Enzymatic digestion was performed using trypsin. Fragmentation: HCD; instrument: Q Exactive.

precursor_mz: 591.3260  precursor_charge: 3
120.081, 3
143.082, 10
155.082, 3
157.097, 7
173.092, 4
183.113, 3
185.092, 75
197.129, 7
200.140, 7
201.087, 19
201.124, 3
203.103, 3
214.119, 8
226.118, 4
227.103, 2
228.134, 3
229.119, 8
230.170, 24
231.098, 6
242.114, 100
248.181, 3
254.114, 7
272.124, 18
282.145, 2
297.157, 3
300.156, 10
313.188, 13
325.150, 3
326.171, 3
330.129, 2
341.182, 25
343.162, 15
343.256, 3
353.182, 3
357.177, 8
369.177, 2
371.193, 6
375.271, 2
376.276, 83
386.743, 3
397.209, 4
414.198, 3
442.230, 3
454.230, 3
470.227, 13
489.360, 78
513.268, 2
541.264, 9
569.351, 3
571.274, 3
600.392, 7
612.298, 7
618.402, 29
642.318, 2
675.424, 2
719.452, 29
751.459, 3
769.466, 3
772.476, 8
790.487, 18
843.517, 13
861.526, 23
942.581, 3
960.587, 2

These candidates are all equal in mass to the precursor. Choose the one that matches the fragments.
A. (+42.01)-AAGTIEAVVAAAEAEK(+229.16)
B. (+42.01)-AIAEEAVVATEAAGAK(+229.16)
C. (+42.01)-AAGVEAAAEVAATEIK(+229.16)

The answer is C, (+42.01)-AAGVEAAAEVAATEIK(+229.16). Matched b and y ion counts: 4 for A, 1 for B and 13 for C.

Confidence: 0.99
Ion assignments: 376.276 y1+ | 489.360 y2+ | 618.402 y3+ | 719.452 y4+ | 790.487 y5+ | 861.526 y6+ | 960.587 y7+ | 185.092 b2+ | 242.114 b3+ | 341.182 b4+ | 470.227 b5+ | 541.264 b6+ | 612.298 b7+ | 600.392 y3-H2O+ | 772.476 y5-H2O+ | 386.743 y5-H2O++ | 843.517 y6-H2O+ | 942.581 y7-H2O+ | 157.097 a2+ | 214.119 a3+ | 313.188 a4+ | 442.230 a5+ | 513.268 a6+ | 143.082 internal-AA | 155.082 internal-AT-H2O | 173.092 internal-AT | 201.087 internal-EA | 201.124 internal-VE-CO | 203.103 internal-TE-CO | 228.134 internal-AGV | 229.119 internal-VE | 231.098 internal-TE | 254.114 internal-EAA-H2O | 272.124 internal-EAA | 282.145 internal-VEA-H2O | 300.156 internal-VEA | 343.162 internal-EAAA | 357.177 internal-AGVE | 371.193 internal-VEAA | 230.170 whole tag